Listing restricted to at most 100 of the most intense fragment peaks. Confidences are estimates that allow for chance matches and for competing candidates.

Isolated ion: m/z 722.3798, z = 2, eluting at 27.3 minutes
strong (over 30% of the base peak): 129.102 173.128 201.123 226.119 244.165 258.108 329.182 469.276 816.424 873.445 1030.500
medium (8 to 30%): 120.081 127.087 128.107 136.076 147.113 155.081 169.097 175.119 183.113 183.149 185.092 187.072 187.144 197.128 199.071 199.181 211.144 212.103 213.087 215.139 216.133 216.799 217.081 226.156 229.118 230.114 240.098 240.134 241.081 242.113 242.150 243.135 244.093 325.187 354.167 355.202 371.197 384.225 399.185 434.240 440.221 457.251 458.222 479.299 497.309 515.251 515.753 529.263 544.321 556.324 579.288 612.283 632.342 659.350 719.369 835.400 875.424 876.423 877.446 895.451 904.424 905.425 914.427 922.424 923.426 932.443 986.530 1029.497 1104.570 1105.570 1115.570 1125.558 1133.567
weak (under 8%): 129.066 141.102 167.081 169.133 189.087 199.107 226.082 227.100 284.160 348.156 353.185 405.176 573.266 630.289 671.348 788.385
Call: SIQELGPSYPQPK
Confidence: 99%
PTMs: none; Elemental formula: C65H102N16O21; Precursor mass error: +3.1 ppm; Matched intensity: 39%; Backbone bonds with an ion: 10 of 12; Protein: Adenosine kinase (AA0117_g4449, A0A177DI48); Protein positions: 331-343; Peptide ends: one end was not made by the enzyme; Residues whose order the peaks leave open: S1-I2, P10-Q11
Peak identities: {"147.113": "y1", "244.165": "y2", "469.276": "y4", "632.342": "y5", "719.369": "y6", "816.424": "y7", "873.445": "y8", "986.530": "y9", "1115.570": "y10", "201.123": "b2", "329.182": "b3", "458.222": "b4", "129.102": "y1-H2O", "226.156": "y2-H2O", "183.113": "b2-H2O", "173.128": "a2", "242.113": "GPS internal", "348.156": "PSY internal", "405.176": "GPSY internal", "573.266": "PSYPQ internal", "136.076": "imm(Y)"}

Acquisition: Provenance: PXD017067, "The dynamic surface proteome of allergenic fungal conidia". Conditions of this sample: organism: Alternaria alternata; material: resting conidia. Peptides were produced with trypsin as the protease. Note that the instrument was Q Exactive.